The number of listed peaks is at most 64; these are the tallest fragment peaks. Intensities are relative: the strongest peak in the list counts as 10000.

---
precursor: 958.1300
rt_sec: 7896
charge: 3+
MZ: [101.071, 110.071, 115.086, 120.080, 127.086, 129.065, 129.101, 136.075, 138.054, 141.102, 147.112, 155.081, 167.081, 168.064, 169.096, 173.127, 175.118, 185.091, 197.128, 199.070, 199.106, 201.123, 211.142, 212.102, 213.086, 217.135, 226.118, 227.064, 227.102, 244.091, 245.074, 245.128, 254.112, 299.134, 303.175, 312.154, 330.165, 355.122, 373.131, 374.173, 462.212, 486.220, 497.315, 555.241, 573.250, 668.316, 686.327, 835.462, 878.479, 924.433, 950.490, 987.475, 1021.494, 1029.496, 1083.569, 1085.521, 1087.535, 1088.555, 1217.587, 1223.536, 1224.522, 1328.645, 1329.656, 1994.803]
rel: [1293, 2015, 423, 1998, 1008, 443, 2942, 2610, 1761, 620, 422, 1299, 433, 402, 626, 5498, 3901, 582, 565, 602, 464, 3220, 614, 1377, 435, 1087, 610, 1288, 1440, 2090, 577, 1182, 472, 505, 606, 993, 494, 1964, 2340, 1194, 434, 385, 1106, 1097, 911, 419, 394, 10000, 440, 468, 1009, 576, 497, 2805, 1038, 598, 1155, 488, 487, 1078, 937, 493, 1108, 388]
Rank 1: SIEDQLQPNSASGSGALEHDPSSIYLR isolated at M+1 [good, 90%]
PTMs: none; Chemical formula: C121H191N35O46; Intensity explained: 63%; Backbone bonds with an ion: 9 of 26; Protein match: HEAT repeat-containing protein 5B (HEATR5B, Q9P2D3); Location: 737-763; Organism: Homo sapiens; Order taken from the database: S1-I2, D4-Q5, P8-E18, P21-L26
What each peak is: Imm-Q at 101.071, Imm-H at 110.071, internal GA at 129.065, Imm-Y at 136.075, internal PS-H2O at 167.081, a2 at 173.127, y1 at 175.118, internal PS at 185.091, b2 at 201.123, internal PN at 212.102, internal DP at 213.086, internal QP at 226.118, internal ED-H2O at 227.064, internal DQ at 244.091, internal ED at 245.074, internal PNS at 299.134, b3-H2O at 312.154, b3 at 330.165, internal EDQ-H2O at 355.122, internal EDQ at 373.131, internal IEDQ at 486.220, b5-H2O at 555.241, b5 at 573.250, b6-H2O at 668.316, b6 at 686.327, y7 at 835.462, y8 at 950.490, y20++ at 1029.496, y9 at 1087.535

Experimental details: Sampled organism(s): Homo sapiens. Systematic proteome study of the inflammatory response of primary human endothelial cells and fibroblasts stimulated with interleukin 1-beta, with cells fractionated into secreted, cytoplasmic and nuclear proteins. This dataset holds the cytoplasmic fraction of stimulated umbilical vein endothelial cells only; unstimulated controls are in a separate dataset. The sample: strain: HUVEC (primary human umbilical vein endothelial cells); material: endothelial cells; treatment: interleukin 1-beta; extract: cytoplasmic fraction; method: Q Exactive, data-dependent acquisition, label-free. The protease used was trypsin. Ions fragmented via HCD.